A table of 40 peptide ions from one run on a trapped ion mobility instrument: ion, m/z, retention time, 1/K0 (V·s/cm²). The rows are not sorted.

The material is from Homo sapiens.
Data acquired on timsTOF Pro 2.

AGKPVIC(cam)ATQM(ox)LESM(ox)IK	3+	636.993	59.6	0.945
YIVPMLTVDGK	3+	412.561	34.0	0.788
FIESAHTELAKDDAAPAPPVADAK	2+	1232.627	54.7	1.389
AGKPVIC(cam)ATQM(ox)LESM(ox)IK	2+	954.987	59.7	1.170
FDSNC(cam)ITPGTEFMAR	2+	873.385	68.2	1.079
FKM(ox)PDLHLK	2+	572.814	44.2	0.937
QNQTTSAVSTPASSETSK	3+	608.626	30.8	0.925
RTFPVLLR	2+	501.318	55.2	0.898
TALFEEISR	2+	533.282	61.6	0.886
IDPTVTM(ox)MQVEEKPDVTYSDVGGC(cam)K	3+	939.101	64.7	1.042
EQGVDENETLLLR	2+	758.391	62.2	1.052
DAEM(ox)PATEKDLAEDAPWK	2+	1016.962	60.7	1.180
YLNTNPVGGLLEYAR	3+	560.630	83.5	0.902
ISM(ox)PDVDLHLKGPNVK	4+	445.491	56.0	0.798
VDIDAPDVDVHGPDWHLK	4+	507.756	68.1	0.814
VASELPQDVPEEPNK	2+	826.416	53.0	1.069
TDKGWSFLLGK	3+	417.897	69.6	0.768
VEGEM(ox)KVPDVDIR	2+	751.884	48.1	1.045
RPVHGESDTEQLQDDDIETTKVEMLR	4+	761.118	57.0	1.030
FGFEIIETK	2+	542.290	74.2	0.876
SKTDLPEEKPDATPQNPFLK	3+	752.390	57.2	0.974
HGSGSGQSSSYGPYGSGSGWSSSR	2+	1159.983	40.2	1.212
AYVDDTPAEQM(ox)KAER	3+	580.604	31.6	0.880
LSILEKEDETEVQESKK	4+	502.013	44.6	0.836
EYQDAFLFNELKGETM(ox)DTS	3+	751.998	84.4	0.981
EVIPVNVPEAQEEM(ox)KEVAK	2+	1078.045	60.0	1.314
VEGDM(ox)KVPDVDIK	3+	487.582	46.9	0.833
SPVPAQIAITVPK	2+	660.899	68.8	1.006
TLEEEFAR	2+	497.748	47.8	0.878
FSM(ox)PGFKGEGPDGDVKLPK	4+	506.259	55.3	0.888
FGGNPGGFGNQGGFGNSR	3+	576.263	54.8	0.875
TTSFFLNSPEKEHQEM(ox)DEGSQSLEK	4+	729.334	54.0	0.993
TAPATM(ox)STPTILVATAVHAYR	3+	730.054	73.4	1.033
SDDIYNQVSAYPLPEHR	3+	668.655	63.5	0.946
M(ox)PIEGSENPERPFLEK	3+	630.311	52.3	0.971
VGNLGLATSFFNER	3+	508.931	81.4	0.858
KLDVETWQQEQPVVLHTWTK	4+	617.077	72.7	0.912
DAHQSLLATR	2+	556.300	40.6	0.919
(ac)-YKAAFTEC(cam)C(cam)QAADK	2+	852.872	47.1	1.093
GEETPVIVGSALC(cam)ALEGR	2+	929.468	89.3	1.093